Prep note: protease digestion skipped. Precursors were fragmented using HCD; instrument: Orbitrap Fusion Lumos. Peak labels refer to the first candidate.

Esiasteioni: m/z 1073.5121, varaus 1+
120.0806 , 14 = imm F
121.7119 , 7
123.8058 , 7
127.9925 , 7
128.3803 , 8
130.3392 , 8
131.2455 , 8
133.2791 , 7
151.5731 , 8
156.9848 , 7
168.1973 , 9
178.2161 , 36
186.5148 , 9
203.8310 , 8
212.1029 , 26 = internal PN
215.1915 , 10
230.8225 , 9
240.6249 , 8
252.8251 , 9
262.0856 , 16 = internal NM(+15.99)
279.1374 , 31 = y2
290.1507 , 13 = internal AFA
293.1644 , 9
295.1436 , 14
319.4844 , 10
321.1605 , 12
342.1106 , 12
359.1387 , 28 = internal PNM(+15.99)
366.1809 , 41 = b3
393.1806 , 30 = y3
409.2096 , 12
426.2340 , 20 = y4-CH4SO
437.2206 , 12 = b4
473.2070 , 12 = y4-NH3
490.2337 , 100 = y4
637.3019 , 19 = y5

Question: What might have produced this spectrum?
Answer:
  FAFAFPNM(+15.99)L, probability 99%

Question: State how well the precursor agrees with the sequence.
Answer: Error -0.3 ppm vs. calculated m/z 1073.5125.

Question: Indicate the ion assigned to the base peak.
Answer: m/z 490.2337 represents y4, namely the last 4 residues (PNML), charge 1+.

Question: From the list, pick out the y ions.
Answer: y2, y3, y4 and y5.